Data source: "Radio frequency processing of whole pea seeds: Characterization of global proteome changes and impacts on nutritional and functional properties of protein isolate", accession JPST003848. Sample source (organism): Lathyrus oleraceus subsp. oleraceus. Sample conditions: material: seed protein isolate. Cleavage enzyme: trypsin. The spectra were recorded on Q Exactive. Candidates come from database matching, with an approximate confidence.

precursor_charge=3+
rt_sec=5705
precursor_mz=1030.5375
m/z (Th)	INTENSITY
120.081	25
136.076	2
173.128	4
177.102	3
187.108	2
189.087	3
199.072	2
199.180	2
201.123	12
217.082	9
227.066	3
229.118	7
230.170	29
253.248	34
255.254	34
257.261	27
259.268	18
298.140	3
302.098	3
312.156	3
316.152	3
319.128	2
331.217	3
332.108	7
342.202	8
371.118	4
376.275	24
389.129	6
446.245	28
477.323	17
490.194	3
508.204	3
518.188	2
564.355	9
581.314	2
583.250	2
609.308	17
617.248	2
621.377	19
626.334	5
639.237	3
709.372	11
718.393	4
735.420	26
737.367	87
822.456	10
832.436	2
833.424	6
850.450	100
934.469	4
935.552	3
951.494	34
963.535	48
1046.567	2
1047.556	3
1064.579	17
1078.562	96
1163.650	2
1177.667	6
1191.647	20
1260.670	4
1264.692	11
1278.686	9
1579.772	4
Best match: (+229.16)-TDYQLIDISEDGFVSLLTDNGSTK(+229.16) (confidence 99%)
PTMs: a TMT 6/10/11-plex tag on the N-terminus and a TMT 6/10/11-plex tag on K24
Bonds covered: 19 of 23
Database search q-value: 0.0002
Source protein: Eukaryotic translation initiation factor 5A (KIW84_040257, A0A9D4X4R1)
Location: 89-112
Measured neutral mass: 3088.591 Da
Residues the ladder does not order: E10-G12, F13-V14, T18-D19
Matched peaks:
- 120.081: imm(F)
- 136.076: imm(Y)
- 173.128: int(IS-CO)
- 187.108: int(VS)
- 189.087: int(ST)
- 199.072: int(SE-H2O)
- 201.123: int(IS)
- 217.082: int(SE)
- 229.118: int(ID)
- 230.170: intact tag
- 298.140: int(DIS-H2O)
- 302.098: int(EDG)
- 316.152: int(DIS)
- 331.217: b1
- 332.108: int(SED)
- 342.202: int(LID)
- 376.275: y1
- 389.129: int(SEDG)
- 446.245: b2
- 477.323: y2
- 564.355: y3
- 581.314: a3
- 609.308: b3
- 621.377: y4
- 709.372: a4
- 718.393: y5-NH3
- 735.420: y5
- 737.367: b4
- 822.456: a5
- 832.436: b5-H2O
- 833.424: b5-NH3
- 850.450: b5
- 934.469: y7-NH3
- 951.494: y7
- 963.535: b6
- 1046.567: y8-H2O
- 1047.556: y8-NH3
- 1064.579: y8
- 1078.562: b7
- 1163.650: a8
- 1177.667: y9
- 1191.647: b8
- 1260.670: b9-H2O
- 1264.692: y10
- 1278.686: b9
- 1579.772: b12